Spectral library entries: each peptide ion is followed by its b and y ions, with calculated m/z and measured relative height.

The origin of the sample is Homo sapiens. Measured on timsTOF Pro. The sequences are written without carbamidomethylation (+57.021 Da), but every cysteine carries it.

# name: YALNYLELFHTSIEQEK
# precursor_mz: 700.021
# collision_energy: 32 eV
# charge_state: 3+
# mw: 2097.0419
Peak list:
mz[235.108]=84 = b2
mz[404.214]=91 = y3
mz[462.235]=59 = b4
mz[533.257]=55 = y4
mz[559.777]=54 = y9^2
mz[616.320]=12 = y10^2
mz[680.841]=78 = y11^2
mz[733.373]=65 = y6
mz[737.383]=65 = y12^2
mz[738.382]=95 = b6
mz[818.914]=100 = y13^2
mz[834.420]=47 = y7
mz[875.936]=70 = y14^2
mz[911.954]=46 = b15^2
mz[932.478]=99 = y15^2
mz[971.479]=55 = y8

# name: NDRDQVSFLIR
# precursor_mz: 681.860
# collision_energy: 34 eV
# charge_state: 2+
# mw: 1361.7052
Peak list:
mz[386.178]=72 = b3
mz[401.287]=74 = y3
mz[501.205]=89 = b4
mz[548.355]=89 = y4
mz[629.264]=89 = b5
mz[635.388]=68 = y5
mz[734.456]=35 = y6
mz[815.364]=83 = b7
mz[862.515]=76 = y7
mz[962.433]=67 = b8
mz[977.541]=51 = y8
mz[1075.517]=32 = b9
mz[1188.601]=100 = b10

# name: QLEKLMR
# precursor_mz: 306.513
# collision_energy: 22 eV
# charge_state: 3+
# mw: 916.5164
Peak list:
mz[306.159]=48 = y2
mz[419.243]=100 = y3
mz[499.287]=58 = b4
mz[547.338]=64 = y4
mz[676.381]=17 = y5

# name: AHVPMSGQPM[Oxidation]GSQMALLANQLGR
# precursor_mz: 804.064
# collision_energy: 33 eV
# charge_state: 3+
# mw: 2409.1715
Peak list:
mz[209.103]=75 = b2
mz[232.140]=47 = y2
mz[308.172]=50 = b3
mz[345.224]=73 = y3
mz[473.283]=67 = y4
mz[536.265]=53 = b5
mz[555.247]=68 = b11^2
mz[587.326]=39 = y5
mz[607.837]=9 = y11^2
mz[623.297]=100 = b6
mz[658.363]=68 = y6
mz[662.792]=76 = b13^2
mz[679.864]=7 = y13^2
mz[680.318]=47 = b7
mz[728.312]=74 = b14^2
mz[763.831]=58 = b15^2
mz[771.447]=90 = y7
mz[801.908]=68 = y15^2
mz[808.377]=40 = b8
mz[820.373]=48 = b16^2
mz[876.915]=82 = b17^2
mz[884.531]=59 = y8
mz[905.430]=47 = b9
mz[912.434]=65 = b18^2
mz[937.964]=64 = y18^2
mz[955.568]=60 = y9
mz[1033.484]=36 = b20^2
mz[1052.011]=9 = y20^2
mz[1086.609]=98 = y10
mz[1214.667]=57 = y11
mz[1324.577]=16 = b13
mz[1358.721]=70 = y13

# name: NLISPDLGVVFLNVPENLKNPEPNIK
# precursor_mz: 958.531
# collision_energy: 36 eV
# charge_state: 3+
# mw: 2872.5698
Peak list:
mz[228.134]=100 = b2
mz[341.218]=65 = b3
mz[428.250]=64 = b4
mz[471.293]=21 = y4
mz[640.330]=33 = b6
mz[696.878]=47 = y12^2
mz[697.388]=49 = y6
mz[753.414]=21 = b7
mz[811.431]=18 = y7
mz[859.975]=27 = y15^2
mz[909.504]=34 = b9
mz[983.044]=47 = y17^2
mz[1061.089]=49 = y19^2
mz[1223.671]=29 = y22^2
mz[1267.187]=47 = y23^2
mz[1268.725]=21 = b12
mz[1295.695]=30 = y11
mz[1323.729]=29 = y24^2
mz[1392.748]=27 = y12

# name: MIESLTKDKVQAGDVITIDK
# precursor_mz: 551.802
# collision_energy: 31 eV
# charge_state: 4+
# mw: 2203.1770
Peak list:
mz[245.132]=66 = b2
mz[262.140]=61 = y2
mz[476.271]=100 = y4
mz[589.356]=55 = y5
mz[765.430]=61 = y14^2
mz[860.472]=60 = y8
mz[931.509]=31 = y9
mz[1059.568]=37 = y10
mz[1273.682]=12 = b11

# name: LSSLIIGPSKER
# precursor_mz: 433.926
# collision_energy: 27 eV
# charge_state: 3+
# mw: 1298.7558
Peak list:
mz[450.269]=83 = y8^2
mz[519.289]=54 = y4
mz[550.327]=86 = y10^2
mz[616.341]=76 = y5
mz[673.363]=30 = y6
mz[786.447]=53 = y7
mz[899.531]=100 = y8

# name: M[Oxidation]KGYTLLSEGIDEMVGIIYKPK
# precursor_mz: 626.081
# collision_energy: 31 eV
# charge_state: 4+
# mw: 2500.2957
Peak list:
mz[276.138]=56 = b2
mz[333.159]=59 = b3
mz[372.261]=54 = y3
mz[459.295]=48 = y8^2
mz[496.222]=49 = b4
mz[535.324]=54 = y4
mz[589.336]=78 = y10^2
mz[597.270]=85 = b5
mz[605.313]=67 = b11^2
mz[646.850]=88 = y11^2
mz[648.408]=32 = y5
mz[710.354]=59 = b6
mz[731.902]=81 = y13^2
mz[818.513]=62 = y7
mz[823.438]=100 = b7
mz[839.940]=60 = y15^2
mz[917.582]=22 = y8
mz[1039.513]=49 = b9
mz[1048.622]=49 = y9

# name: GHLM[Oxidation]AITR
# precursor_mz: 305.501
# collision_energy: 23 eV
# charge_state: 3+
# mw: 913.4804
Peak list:
mz[276.167]=93 = y2
mz[308.172]=84 = b3
mz[389.251]=56 = y3
mz[455.207]=85 = b4
mz[460.288]=61 = y4
mz[526.244]=100 = b5